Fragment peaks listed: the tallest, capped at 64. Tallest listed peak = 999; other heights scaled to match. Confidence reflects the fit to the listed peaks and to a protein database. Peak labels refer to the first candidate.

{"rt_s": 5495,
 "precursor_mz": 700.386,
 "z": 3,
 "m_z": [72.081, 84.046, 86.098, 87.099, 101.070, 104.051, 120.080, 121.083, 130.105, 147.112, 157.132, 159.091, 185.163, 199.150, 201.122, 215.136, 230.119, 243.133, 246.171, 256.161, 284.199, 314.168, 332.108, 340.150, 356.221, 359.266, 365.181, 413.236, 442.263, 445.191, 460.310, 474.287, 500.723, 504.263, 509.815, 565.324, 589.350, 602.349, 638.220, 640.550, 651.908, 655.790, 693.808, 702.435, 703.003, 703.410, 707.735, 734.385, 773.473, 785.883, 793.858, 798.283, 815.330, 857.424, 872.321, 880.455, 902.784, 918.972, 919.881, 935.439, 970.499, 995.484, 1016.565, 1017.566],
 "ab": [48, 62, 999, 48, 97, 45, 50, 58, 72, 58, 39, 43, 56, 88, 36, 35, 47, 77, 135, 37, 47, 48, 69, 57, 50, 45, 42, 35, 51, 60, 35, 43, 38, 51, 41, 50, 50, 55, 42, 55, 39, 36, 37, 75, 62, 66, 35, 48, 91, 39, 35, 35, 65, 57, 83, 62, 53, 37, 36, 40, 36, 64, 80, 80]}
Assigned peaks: 147.112: y1 | 359.266: y3 | 460.310: y4 | 589.350: y5 | 702.435: y6 | 773.473: y7 | 1016.565: y9 | 565.324: y10²⁺ | 243.133: b2 | 356.221: b3 | 857.424: b8 | 970.499: b9 | 442.263: y8-H2O²⁺ | 215.136: a2 | 314.168: int(EIA) | 332.108: int(SDE) | 413.236: int(EIAV) | 445.191: int(SDEI) | 72.081: immonium V | 86.098: immonium L/I | 101.070: immonium Q | 1017.566: y9 iso1
Match: LEIAVSDEILDQAIETIVK - 99%
Formula: C93H159N21O33
Bonds covered: 11 of 18
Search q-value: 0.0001
Source protein: Nitrogen regulatory protein P-II 2 (glnK, G4T2R7)
Observed mass: 2098.136 Da

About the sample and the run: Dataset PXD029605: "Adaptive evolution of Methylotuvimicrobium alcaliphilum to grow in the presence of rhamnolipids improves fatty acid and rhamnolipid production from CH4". In terms of species, the sample is from Methylotuvimicrobium alcaliphilum 20Z. Sample details: material: cells; medium: Pi medium with methane. Proteins were digested with trypsin. Tandem mass spectra were obtained on 6550 iFunnel Q-TOF LC/MS.